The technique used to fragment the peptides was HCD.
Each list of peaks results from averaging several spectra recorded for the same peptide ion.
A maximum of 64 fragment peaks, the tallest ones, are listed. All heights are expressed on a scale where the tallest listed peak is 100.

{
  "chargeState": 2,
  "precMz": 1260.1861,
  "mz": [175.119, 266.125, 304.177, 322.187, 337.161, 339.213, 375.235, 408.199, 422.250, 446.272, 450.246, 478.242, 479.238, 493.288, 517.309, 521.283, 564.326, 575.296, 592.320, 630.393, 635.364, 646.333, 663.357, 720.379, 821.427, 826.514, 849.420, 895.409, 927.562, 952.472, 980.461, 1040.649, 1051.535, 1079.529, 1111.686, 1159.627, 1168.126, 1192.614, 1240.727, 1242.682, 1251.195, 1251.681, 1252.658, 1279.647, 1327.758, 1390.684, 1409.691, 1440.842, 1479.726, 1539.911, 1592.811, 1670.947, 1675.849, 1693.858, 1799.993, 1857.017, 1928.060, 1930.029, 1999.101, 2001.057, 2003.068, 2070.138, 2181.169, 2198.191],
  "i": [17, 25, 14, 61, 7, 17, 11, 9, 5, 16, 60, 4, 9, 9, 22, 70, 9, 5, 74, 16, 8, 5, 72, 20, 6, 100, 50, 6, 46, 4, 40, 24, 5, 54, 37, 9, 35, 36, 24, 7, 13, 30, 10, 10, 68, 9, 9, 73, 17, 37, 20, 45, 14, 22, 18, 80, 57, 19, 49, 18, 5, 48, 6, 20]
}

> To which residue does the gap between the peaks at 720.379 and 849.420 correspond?
Observed difference: 129.041. Matching residue: glutamate (E). Residue mass: 129.043.

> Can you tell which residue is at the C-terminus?
Residue: arginine (R).

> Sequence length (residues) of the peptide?
A total of 25 residues.

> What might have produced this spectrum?
ALHQAAAGEMVLSEALTPVLAASLR
ID confidence: 0.99

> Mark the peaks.
175.119: y1; 375.235: y3; 446.272: y4; 517.309: y5; 630.393: y6; 826.514: y8; 927.562: y9; 1040.649: y10; 1111.686: y11; 1240.727: y12; 1327.758: y13; 1440.842: y14; 1539.911: y15; 1670.947: y16; 1799.993: y17; 1857.017: y18; 1928.060: y19; 1999.101: y20; 2070.138: y21; 2198.191: y22; 1168.126: y23++; 322.187: b3; 450.246: b4; 521.283: b5; 592.320: b6; 663.357: b7; 720.379: b8; 849.420: b9; 980.461: b10; 1079.529: b11; 1192.614: b12; 1279.647: b13; 1479.726: b15; 1592.811: b16; 1693.858: b17; 2003.068: b20; 2181.169: y22-NH3; 304.177: b3-H2O; 575.296: b6-NH3; 646.333: b7-NH3; 1390.684: b14-H2O; 1675.849: b17-H2O; 422.250: a4; 493.288: a5; 564.326: a6; 635.364: a7; 821.427: a9; 952.472: a10; 1051.535: a11; 1251.681: precursor-NH3++; 266.125: int HQ; 337.161: int HQA; 408.199: int HQAA

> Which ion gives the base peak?
Ion: y8. m/z: 826.514. Corresponds to the last 8 residues (PVLAASLR), charge 1+.

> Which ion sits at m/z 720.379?
The signal at m/z 720.379 is annotated b8: the first 8 residues (ALHQAAAG), charge 1+.